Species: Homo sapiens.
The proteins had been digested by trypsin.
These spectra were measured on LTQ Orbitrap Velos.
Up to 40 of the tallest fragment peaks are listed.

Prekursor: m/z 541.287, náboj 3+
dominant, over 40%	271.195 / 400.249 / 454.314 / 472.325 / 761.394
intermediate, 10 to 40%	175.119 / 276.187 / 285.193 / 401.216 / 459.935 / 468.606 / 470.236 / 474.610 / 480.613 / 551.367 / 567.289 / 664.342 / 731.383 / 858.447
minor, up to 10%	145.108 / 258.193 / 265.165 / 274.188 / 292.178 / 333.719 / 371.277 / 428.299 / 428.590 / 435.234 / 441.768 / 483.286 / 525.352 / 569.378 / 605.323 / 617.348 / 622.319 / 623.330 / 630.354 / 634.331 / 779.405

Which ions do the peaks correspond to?
y1	175.119
y3	401.216
b1	258.193
b2	371.277
b3	472.325
b4	569.378
y4-H3PO4	470.236
y5-H3PO4	567.289
y6-H3PO4	664.342
y7-H3PO4	761.394
y8-H3PO4	858.447
b3-H2O	454.314
b4-H2O	551.367
whole tag	145.108

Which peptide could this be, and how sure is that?
[iTRAQ4plex]-LITPPPPPPS[Phospho]PER (prob. 99%)

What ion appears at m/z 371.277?
The peak at m/z 371.277 comes from b2, that is, the first 2 residues (LI), charge 1+.

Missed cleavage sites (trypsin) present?
Zero missed sites.